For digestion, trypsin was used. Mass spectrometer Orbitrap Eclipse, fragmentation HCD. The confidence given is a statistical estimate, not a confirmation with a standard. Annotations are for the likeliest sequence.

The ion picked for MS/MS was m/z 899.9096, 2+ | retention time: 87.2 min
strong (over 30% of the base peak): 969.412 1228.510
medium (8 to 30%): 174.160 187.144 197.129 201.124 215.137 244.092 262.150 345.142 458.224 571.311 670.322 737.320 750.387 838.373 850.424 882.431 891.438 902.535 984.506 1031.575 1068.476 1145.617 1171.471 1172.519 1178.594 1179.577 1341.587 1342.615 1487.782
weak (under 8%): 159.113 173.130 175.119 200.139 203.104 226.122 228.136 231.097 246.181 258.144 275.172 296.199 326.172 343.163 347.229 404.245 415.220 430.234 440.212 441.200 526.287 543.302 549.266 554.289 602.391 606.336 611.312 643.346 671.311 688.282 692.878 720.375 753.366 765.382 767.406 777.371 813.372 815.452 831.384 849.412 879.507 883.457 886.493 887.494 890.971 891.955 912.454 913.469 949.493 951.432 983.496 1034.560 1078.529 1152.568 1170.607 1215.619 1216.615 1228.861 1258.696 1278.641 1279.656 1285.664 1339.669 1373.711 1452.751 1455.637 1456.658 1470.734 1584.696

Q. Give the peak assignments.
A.
- 175.119: y1+
- 187.144: a2+
- 197.129: b2-H2O+
- 200.139: int. NI-CO
- 203.104: int. TE-CO
- 215.137: b2+
- 228.136: int. NI
- 231.097: int. TE
- 244.092: int. EN
- 262.150: y2+
- 326.172: b3-H2O+
- 345.142: int. TEN
- 440.212: b4-H2O+
- 441.200: b4-NH3+
- 458.224: b4+
- 549.266: y5+
- 554.289: b5-NH3+
- 571.311: b5+
- 611.312: b6-NH3+
- 671.311: y13++
- 737.320: y7+
- 813.372: b8-NH3+
- 838.373: y8+
- 969.412: y9+
- 1068.476: y10+
- 1171.471: y11+
- 1228.510: y12+
- 1341.587: y13+
- 1455.637: y14+
- 1584.696: y15+

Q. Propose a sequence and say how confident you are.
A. ITENIGCVMTGMTADSR
Match probability: 0.99

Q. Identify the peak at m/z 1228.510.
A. The m/z 1228.510 peak is y12+, meaning the last 12 residues (GCVMTGMTADSR), charge 1+.

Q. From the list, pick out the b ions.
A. b2, b4 and b5.